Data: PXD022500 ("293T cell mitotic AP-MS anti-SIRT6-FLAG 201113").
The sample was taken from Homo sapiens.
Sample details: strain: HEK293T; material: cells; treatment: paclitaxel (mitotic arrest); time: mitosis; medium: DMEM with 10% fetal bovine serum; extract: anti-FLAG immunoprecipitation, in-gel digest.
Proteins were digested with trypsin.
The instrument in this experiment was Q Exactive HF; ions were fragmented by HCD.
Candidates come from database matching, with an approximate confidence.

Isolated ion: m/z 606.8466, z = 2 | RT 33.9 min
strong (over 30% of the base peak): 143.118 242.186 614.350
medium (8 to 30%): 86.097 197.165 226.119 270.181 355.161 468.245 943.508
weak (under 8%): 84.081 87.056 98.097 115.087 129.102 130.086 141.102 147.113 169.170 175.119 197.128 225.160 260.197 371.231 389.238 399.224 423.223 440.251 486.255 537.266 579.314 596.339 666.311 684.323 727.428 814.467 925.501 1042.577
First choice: (+57.02)-LVESLPQEIK (strong)
Modifications: carbamidomethylation on the N-terminus
Formula: C54H93N13O18
Calculated mass: 1211.6762 Da
Mass error: +2.1 ppm
Share of listed intensity explained: 88%
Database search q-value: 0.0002
Source protein: Large ribosomal subunit protein bL12m (MRPL12, P52815)
Residues: 164-173
Organism: Homo sapiens
Ions assigned:
y1 +K: 147.113
y2 +I: 260.197
y3 +E: 389.238
y5 +PQ: 614.350
y6 +L: 727.428
y7 +S: 814.467
y8 +E: 943.508
y9 +V: 1042.577
b2 +(+57.02)-LV: 270.181
b3 +E: 399.224
b4 +S: 486.255
y1-H2O: 129.102
y1-NH3: 130.086
y5-H2O: 596.339
y8-H2O: 925.501
b4-H2O: 468.245
a1: 143.118
a2: 242.186
a3: 371.231
internal-PQ: 226.119
internal-PQE: 355.161
K-NH3 immonium: 84.081
L/I immonium: 86.097